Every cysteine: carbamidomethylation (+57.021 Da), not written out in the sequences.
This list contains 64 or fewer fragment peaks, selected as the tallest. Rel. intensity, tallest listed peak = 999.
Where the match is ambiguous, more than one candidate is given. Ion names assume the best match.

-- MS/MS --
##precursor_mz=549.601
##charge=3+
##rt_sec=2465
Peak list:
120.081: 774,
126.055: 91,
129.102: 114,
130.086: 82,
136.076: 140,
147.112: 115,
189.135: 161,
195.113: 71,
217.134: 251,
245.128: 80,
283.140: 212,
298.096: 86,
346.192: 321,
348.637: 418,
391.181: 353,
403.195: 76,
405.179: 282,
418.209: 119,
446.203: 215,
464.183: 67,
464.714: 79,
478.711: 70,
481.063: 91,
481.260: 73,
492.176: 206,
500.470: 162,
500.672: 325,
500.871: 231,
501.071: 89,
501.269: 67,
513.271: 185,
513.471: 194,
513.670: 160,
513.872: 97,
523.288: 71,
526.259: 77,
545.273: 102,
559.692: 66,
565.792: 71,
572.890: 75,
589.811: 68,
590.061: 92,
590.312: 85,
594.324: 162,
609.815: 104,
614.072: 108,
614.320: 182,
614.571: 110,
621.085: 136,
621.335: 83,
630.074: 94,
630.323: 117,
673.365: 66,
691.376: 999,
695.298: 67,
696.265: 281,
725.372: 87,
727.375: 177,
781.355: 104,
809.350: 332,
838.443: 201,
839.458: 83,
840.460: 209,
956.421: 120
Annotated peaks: y6 691.376 | imm F 120.081 | b6^2 348.637 | b7 809.350 | y6^2 346.192 | b7^2 405.179 | b6 696.265 | int. FP-CO 217.134 | int. PANY 446.203 | int. PAN 283.140 | b4 492.176 | y7 838.443 | y5 594.324 | imm Y 136.076 | b8 956.421 | y1 147.112 | y1-H2O 129.102 | a7 781.355 | int. PANYV 545.273 | b2 298.096 | y1-NH3 130.086 | int. FP 245.128 | y4 523.288 | b8^2 478.711 | a4 464.183
Candidate: CHGHFGLFPANYVK (99%)
PTMs: only the fixed ones
Monoisotopic mass: 1645.7824 Da
Explained intensity: 55%
Measured neutral mass: 1645.781 Da
Stretches of unproven order: C1-H2, G3-H4, F5-G6, N11-V13

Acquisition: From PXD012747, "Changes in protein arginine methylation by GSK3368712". The specimen is from Homo sapiens. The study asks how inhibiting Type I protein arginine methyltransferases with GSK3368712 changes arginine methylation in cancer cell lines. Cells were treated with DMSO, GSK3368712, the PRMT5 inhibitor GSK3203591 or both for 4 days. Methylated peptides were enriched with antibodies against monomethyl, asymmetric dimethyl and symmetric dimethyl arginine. For digestion, trypsin was used. The fragments were produced by HCD.